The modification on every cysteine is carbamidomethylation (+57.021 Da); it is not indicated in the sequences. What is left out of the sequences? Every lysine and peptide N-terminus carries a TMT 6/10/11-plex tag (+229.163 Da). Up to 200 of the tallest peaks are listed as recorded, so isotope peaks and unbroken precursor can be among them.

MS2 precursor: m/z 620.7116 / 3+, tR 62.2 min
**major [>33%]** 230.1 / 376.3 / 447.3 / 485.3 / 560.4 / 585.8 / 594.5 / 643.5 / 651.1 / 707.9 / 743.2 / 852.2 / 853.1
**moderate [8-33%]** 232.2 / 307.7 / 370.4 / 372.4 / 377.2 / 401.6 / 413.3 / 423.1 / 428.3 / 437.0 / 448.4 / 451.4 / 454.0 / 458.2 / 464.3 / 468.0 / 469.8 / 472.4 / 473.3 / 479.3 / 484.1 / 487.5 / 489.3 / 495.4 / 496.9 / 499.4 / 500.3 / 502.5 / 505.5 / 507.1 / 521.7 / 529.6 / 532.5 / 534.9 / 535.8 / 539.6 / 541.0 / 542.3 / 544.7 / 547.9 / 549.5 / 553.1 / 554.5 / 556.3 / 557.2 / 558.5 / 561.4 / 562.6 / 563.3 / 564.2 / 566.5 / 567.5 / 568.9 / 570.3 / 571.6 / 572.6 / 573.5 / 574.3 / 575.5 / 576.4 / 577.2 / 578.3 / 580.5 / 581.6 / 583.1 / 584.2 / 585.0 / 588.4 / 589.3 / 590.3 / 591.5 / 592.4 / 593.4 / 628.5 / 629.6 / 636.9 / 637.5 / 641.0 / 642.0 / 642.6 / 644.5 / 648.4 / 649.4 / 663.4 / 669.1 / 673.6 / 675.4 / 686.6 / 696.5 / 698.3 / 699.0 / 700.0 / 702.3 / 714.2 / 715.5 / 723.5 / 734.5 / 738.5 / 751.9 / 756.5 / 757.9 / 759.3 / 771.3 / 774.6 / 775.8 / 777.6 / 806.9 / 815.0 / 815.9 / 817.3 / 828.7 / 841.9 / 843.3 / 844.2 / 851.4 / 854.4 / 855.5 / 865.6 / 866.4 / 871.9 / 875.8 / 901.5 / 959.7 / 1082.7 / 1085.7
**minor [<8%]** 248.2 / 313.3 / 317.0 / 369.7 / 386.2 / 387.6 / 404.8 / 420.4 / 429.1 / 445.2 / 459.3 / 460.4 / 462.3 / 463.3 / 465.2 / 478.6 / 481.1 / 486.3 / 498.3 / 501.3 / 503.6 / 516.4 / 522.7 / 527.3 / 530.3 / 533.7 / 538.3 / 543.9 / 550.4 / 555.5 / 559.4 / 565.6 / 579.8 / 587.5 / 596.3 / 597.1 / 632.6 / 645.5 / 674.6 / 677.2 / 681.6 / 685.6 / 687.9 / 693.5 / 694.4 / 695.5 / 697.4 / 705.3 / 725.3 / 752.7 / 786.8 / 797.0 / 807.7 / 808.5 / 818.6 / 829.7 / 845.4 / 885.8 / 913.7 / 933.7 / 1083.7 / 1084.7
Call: IDREELTTLLAK (secure, 99%)
Modified residues: only the fixed ones
Calculated mass: 1859.1134 Da
Precursor mass error: -0.2 ppm
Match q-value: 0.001
Observed mass: 1859.113 Da
Order not fixed by the main ion series: I1-D2, R3-T7
Annotated peaks:
ion	m/z
y(1)	376.3
y(1) isotope	377.2
y(2)	447.3
y(2) isotope	448.4
b(2)	458.2
b(7)-H2O++	534.9
y(3)	560.4
y(3) isotope	561.4
b(8)++	594.5
b(3)-H2O	596.3
b(9)-H2O++	642.0
b(9)++	651.1
y(4)	673.6
y(4) isotope	674.6
b(10)++	707.9
b(11)++	743.2
y(5)	774.6

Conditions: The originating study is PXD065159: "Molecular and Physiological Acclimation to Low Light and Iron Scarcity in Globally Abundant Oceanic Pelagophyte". Sampled organism(s): Pelagomonas calceolata. Sample conditions: strain: CCMP1756; material: cells; medium: Aquil synthetic seawater; mixed conditions: iron replete, deplete and resupply at high and low light, day and night, plus pooled reference; fraction: 4. Peptides were generated by digestion with trypsin. For these measurements the instrument was LTQ Orbitrap Velos and fragmentation was done by CID. Low-resolution MS/MS; allow 0.5 m/z on fragment masses.